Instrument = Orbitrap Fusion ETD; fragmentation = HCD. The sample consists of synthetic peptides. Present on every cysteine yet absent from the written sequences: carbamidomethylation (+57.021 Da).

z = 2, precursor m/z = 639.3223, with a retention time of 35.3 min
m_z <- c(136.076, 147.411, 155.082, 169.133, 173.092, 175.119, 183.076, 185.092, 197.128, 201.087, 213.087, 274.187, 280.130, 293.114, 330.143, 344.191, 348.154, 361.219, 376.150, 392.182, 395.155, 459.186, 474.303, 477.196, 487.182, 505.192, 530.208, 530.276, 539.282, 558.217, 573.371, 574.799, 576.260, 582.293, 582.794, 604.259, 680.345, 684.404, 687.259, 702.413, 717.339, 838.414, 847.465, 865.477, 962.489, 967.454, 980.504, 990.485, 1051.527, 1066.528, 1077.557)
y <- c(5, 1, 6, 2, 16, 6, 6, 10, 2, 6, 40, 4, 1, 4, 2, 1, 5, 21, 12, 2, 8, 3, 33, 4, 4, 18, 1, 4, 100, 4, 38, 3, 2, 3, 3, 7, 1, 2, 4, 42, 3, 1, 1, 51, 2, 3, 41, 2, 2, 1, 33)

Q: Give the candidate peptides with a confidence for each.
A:
  EAPDYEVLSVR, 0.99

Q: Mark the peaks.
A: y9²⁺ = 539.282 | y7 = 865.477 | y6 = 702.413 | y8 = 980.504 | PD internal = 213.087 | y5 = 573.371 | y4 = 474.303 | y9 = 1077.557 | y3 = 361.219 | PDYE internal = 505.192 | a2 = 173.092 | PDY internal = 376.150 | PD-CO internal = 185.092 | b4-H2O = 395.155 | PDYEV internal = 604.259 | y1 = 175.119 | b2-H2O = 183.076 | b2 = 201.087 | immonium Y = 136.076 | YE internal = 293.114 | y9-H2O²⁺ = 530.276 | b5-H2O = 558.217 | b6-H2O = 687.259 | y2 = 274.187 | y10²⁺ = 574.799 | PDYEVL internal = 717.339 | y6-H2O = 684.404 | y8-H2O = 962.489 | YEV internal = 392.182 | y3-NH3 = 344.191 | y7-H2O = 847.465 | b3-H2O = 280.130
Looks chimeric with: IPVESAPMFSAK (2+, m/z 638.83): y6 = 680.345 | y8 = 838.414 | y9 = 967.454 | y10 = 1066.528